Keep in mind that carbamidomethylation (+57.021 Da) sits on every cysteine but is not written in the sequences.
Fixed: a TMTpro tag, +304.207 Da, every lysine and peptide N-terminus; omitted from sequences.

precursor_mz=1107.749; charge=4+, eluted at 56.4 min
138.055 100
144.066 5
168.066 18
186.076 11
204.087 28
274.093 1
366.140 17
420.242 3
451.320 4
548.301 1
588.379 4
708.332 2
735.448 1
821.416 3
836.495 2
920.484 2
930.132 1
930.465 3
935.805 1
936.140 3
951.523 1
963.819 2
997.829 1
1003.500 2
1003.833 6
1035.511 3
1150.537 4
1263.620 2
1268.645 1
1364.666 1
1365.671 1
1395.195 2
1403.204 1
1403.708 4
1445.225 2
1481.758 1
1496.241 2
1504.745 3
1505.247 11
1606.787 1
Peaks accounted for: y1 (451.320), y2 (588.379), y3 (735.448), y4 (836.495), y5 (951.523), b1 (420.242), b2 (548.301), b3 (708.332), b4 (821.416), b5 (920.484), b6 (1035.511), b7 (1150.537), b8 (1263.620), b9 (1364.666), oxonium HexNAc fragment (138.055), oxonium HexNAc fragment (144.066), oxonium HexNAc-2H2O (168.066), oxonium HexNAc-H2O (186.076), oxonium HexNAc (204.087), oxonium HexHexNAc (366.140), Y0(3+) (935.805), Y1(3+) (1003.500), Y0(2+) (1403.204), Y1(2+) (1504.745), Y0(3+) M+1 (936.140), Y1(3+) M+1 (1003.833), b9 M+1 (1365.671)
Likeliest peptide: DQCIVDDITYNVN[Glycan:HexNAc4Hex5]DTFHK [0.90]
Mods: an N-glycan of composition HexNAc4Hex5 on N13
Formula: C172[13C]14H293N31[15N]4O85S
Calculated monoisotopic mass: 4426.9753 Da
Bond coverage: 14 of 17
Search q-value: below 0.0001

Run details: Material from Homo sapiens was analysed. Recorded for this sample: material: aortic valve leaflet; extract: guanidine HCl extract, glycopeptide enriched (HILIC-Z); multiplexed groups: control valve, noncalcified and calcified regions of diseased valve, pooled reference. The enzyme used for digestion was trypsin. Which instrument and fragmentation? Orbitrap Ascend and HCD.